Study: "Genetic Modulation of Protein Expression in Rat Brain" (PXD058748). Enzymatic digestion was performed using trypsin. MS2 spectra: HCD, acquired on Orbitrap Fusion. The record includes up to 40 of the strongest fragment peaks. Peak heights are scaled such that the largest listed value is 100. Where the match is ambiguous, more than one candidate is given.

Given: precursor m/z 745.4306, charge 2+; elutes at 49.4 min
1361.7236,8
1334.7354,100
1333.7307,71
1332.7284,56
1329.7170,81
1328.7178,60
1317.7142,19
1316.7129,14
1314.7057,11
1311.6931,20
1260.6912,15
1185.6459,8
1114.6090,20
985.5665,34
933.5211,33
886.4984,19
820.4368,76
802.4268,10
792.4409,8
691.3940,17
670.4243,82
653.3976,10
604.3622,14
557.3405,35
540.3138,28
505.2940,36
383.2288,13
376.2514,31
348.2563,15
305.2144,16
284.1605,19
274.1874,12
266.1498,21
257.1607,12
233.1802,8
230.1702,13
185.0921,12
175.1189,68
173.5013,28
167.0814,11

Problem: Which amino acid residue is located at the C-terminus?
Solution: R, that is, arginine.

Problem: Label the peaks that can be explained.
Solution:
  175.1189 y1
  274.1874 y2
  557.3405 y5
  670.4243 y6
  886.4984 y8
  985.5665 y9
  1114.6090 y10
  376.2514 b1
  505.2940 b2
  604.3622 b3
  691.3940 b4
  820.4368 b5
  933.5211 b6
  257.1607 y2-NH3
  540.3138 y5-NH3
  653.3976 y6-NH3
  802.4268 b5-H2O
  348.2563 a1
  792.4409 a5
  167.0814 PS-H2O internal
  185.0921 PS internal
  266.1498 PSV-H2O internal
  284.1605 PSV internal
  383.2288 PSVV internal
  305.2144 intact tag

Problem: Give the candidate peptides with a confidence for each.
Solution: [TMTpro]-AEVSELPSVVR 0.99